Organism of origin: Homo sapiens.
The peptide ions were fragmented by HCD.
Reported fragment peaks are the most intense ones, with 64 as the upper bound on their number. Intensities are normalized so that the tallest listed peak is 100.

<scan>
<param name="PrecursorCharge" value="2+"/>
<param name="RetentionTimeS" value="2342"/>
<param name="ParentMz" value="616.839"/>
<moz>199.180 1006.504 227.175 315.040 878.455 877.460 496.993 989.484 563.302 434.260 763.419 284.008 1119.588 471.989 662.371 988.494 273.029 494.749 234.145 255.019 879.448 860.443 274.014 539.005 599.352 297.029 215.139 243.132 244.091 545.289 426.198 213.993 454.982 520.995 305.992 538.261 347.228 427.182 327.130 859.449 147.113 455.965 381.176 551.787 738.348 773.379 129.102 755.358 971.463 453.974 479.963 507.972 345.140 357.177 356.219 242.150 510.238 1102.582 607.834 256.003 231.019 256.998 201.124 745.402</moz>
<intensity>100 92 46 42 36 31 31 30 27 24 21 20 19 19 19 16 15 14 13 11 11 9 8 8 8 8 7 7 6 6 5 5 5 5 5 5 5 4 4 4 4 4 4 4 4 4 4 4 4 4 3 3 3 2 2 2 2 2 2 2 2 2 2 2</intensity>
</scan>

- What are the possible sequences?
  ILQDTVESLSK (0.99)

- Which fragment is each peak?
  129.102	y1-H2O
147.113	y1
199.180	a2
201.124	internal-TV
227.175	b2
234.145	y2
242.150	internal-LQ
244.091	internal-QD
327.130	internal-QDT-H2O
345.140	internal-QDT
347.228	y3
357.177	internal-LQD
434.260	y4
494.749	y9-H2O++
545.289	y5-H2O
551.787	y10-NH3++
563.302	y5
607.834	precursor-H2O++
662.371	y6
745.402	y7-H2O
763.419	y7
860.443	y8-H2O
988.494	y9-H2O
989.484	y9-NH3
1006.504	y9
1119.588	y10

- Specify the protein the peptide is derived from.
  Bcl-2-like protein 15 (BCL2L15, Q5TBC7), residues 87 to 97.

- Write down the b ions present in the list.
  b2.